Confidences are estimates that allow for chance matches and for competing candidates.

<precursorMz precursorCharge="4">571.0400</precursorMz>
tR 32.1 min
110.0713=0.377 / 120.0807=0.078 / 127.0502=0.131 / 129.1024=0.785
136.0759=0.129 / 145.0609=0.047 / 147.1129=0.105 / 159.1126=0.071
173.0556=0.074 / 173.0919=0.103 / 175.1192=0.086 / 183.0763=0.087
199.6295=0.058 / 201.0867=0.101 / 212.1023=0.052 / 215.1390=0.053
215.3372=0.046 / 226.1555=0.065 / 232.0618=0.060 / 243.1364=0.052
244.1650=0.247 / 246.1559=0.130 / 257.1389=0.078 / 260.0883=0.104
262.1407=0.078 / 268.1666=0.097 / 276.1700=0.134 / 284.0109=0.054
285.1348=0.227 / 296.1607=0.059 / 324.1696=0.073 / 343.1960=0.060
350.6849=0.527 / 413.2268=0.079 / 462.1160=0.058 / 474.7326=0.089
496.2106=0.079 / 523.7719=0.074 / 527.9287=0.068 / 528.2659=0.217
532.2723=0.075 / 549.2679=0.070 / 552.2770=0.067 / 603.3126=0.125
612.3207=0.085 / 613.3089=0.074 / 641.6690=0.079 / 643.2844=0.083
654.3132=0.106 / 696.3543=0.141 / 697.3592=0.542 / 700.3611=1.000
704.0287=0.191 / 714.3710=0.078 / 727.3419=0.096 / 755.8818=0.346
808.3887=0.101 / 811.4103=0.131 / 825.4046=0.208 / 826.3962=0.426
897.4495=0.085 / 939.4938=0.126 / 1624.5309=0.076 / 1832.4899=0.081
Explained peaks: 147.1129 is y1 +K; 244.1650 is y2 +P; 532.2723 is y5 +SSN; 603.3126 is y6 +A; 700.3611 is y7 +P; 350.6849 is y7++; 755.8818 is y14++; 641.6690 is y17+++ +HFK; 173.0556 is b2 +GD; 260.0883 is b3 +S; 496.2106 is b5 +VH; 643.2844 is b6 +F; 727.3419 is b13++; 527.9287 is b14+++ +K; 129.1024 is y1-H2O; 226.1555 is y2-H2O; 811.4103 is y15-NH3++; 145.0609 is a2; 413.2268 is int. HFK; 110.0713 is immonium H; 120.0807 is immonium F
Possible peptides:
1. GDSVHFKPDSVHFKPASSNPK [0.99]
Modified residues: none | Molecular formula: C102H153N29O31 | Mass error: +0.9 ppm | Matched intensity: 48% | Cleavages seen: 12 of 20 | Source protein: Melatonin-related receptor (GPR50, Q13585) | Residues: 455-475 | Residues whose order the peaks leave open: G1-D2, P8-F13, S17-N19

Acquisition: The sample is from Homo sapiens. Digestion protease: trypsin. Fragmentation used: HCD.